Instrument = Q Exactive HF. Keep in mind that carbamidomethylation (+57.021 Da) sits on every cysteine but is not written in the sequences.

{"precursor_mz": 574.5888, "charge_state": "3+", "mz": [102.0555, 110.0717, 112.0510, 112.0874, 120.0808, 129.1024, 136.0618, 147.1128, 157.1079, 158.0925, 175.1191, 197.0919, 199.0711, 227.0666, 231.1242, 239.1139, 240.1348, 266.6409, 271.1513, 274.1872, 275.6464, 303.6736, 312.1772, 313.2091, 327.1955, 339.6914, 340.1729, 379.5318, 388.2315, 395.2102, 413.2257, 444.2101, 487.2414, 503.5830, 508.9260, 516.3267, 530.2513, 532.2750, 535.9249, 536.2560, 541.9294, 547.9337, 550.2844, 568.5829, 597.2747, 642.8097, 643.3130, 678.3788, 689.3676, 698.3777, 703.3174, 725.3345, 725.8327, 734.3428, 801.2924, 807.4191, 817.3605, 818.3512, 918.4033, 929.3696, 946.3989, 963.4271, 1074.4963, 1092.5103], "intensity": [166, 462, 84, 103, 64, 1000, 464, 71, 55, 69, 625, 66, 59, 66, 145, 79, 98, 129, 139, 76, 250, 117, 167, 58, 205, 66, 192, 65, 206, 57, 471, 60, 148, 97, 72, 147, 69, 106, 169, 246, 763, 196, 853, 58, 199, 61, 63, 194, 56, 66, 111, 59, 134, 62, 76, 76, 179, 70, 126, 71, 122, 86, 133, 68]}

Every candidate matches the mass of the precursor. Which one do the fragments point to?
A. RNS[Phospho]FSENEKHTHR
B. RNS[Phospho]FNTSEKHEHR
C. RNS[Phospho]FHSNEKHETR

Candidate A, RNS[Phospho]FSENEKHTHR. The b and y ion matches total 11 for A, 4 for B and 3 for C.

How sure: almost certain, 98%
Fragment assignments: 175.12 (y1 +R), 312.18 (y2 +H), 413.23 (y3 +T), 550.28 (y4 +H), 275.65 (y4^2), 678.38 (y5 +K), 339.69 (y5^2), 807.42 (y6 +E), 642.81 (y10^2), 271.15 (b2 +RN), 801.29 (b6), 157.11 (y1-H2O), 158.09 (y1-NH3), 395.21 (y3-H2O), 532.28 (y4-H2O), 266.64 (y4-H2O^2), 734.34 (y12-H3PO4^2), 340.17 (b3-H3PO4), 487.24 (b4-H3PO4), 703.32 (b6-H3PO4), 817.36 (b7-H3PO4), 946.40 (b8-H3PO4), 1074.50 (b9-H3PO4), 725.33 (b12-H3PO4^2), 541.93 (p-H3PO4^3), 568.58 (p-H2O^3), 239.11 (int. HT), 102.06 (immonium E), 110.07 (immonium H), 112.09 (immonium R-NH3), 120.08 (immonium F), 643.31 (y10^2 13C), 818.35 (b7-H3PO4 13C)